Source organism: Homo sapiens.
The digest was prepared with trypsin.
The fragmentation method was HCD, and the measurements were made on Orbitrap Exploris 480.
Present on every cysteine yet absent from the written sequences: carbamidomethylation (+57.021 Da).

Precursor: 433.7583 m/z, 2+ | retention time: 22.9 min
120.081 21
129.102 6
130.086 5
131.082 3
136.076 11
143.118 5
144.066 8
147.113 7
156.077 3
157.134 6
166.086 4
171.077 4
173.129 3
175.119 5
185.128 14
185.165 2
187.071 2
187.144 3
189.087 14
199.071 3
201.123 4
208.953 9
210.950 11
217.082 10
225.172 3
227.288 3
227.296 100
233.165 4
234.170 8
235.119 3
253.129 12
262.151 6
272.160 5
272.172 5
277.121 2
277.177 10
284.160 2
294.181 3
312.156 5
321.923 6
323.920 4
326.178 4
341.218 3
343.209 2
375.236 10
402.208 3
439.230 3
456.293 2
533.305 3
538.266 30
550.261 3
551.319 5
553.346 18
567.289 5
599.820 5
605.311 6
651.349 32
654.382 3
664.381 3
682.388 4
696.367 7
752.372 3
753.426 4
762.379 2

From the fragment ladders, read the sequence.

Precursor record: m/z 433.7583 | charge 2+ | neutral mass 865.502 Da.

With water plus a proton (19.018) as the starting point, the y ladder from the C-terminus reads:
y1 175.119: +156.101 = R
y2 272.172: +97.053 = P
y3 343.209: +71.037 = A
y4 456.293: +113.084 = L/I
y5 553.346: +97.053 = P
y6 682.388: +129.042 = E
y7 753.426: +71.038 = A
What is left from the last y ion to MH+: 113.08 = L/I

The matching sequence is LAEPLAPR, which has a calculated mass of 865.502 Da. These steps cannot tell L from I.

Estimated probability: 99%
Assigned peaks: a2 = 157.134; y1 = 175.119; b2 = 185.128; y2 = 272.172; y5++ = 277.177; y3-NH3 = 326.178; y3 = 343.209; y4 = 456.293; y5 = 553.346; y6-H2O = 664.381; y6 = 682.388; y7 = 753.426